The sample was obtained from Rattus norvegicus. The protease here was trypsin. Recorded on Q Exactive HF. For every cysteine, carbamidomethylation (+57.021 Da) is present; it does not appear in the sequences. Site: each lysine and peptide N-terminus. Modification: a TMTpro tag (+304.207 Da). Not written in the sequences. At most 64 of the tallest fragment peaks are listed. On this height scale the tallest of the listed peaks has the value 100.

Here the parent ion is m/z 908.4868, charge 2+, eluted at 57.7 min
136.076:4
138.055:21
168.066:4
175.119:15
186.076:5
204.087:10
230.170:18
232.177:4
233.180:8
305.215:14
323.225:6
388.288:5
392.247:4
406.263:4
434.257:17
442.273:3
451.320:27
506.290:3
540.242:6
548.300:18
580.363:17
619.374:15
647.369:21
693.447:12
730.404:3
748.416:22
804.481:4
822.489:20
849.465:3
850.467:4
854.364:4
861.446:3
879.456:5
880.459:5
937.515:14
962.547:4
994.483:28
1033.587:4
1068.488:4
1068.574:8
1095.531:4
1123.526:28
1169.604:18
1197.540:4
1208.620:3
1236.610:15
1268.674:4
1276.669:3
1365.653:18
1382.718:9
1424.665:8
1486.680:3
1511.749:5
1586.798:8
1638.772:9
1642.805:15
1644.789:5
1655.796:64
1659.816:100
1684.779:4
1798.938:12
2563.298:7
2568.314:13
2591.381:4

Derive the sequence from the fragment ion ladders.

The 2+ precursor at m/z 908.4868 corresponds to a neutral mass of 1814.959 Da.

y ions in order from the C-terminus, measured from water plus a proton (19.018):
y1 451.320: +432.302 = K(+304.21)
y2 580.363: +129.043 = E
y3 693.447: +113.084 = L/I
y4 822.489: +129.042 = E
y5 937.515: +115.026 = D
y7 1169.604: +232.089 = possibly M + T (order not shown)
y8 1268.674: +99.070 = V
y9 1382.718: +114.044 = N
How far from the last y ion to MH+? 433.25 = E with the terminal +304.21

With a proton (1.007) as the starting point, the b ladder from the N-terminus reads:
b1 434.257: +433.250 = E with the terminal +304.21
b2 548.300: +114.043 = N
b3 647.369: +99.069 = V
b4 748.416: +101.047 = T
b5 879.456: +131.040 = M
b6 994.483: +115.027 = D
b7 1123.526: +129.043 = E
b8 1236.610: +113.084 = L/I
b9 1365.653: +129.043 = E
The gap from the last b ion to the whole peptide (MH+, less water) is 432.30, which corresponds to K(+304.21)

The matching sequence is ENVTMDEIEK, which has a calculated mass of 1814.958 Da. These steps cannot tell L from I.

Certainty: very high, 99%
Ion assignments:
* 451.320 = y1
* 580.363 = y2
* 693.447 = y3
* 822.489 = y4
* 937.515 = y5
* 1169.604 = y7
* 1268.674 = y8
* 1382.718 = y9
* 434.257 = b1
* 548.300 = b2
* 647.369 = b3
* 748.416 = b4
* 879.456 = b5
* 994.483 = b6
* 1123.526 = b7
* 1236.610 = b8
* 1365.653 = b9
* 804.481 = y4-H2O
* 730.404 = b4-H2O
* 861.446 = b5-H2O
* 406.263 = a1
* 619.374 = a3
* 1095.531 = a7
* 1208.620 = a8
* 305.215 = whole tag
Probably mixed in: SGGIETIANEYSDR (2+), giving y1 175.119, b3 506.290, y4 540.242, b6 849.465, y7 854.364, b7 962.547, b8 1033.587, y9 1068.488, y10 1197.540, b10 1276.669, y13 1424.665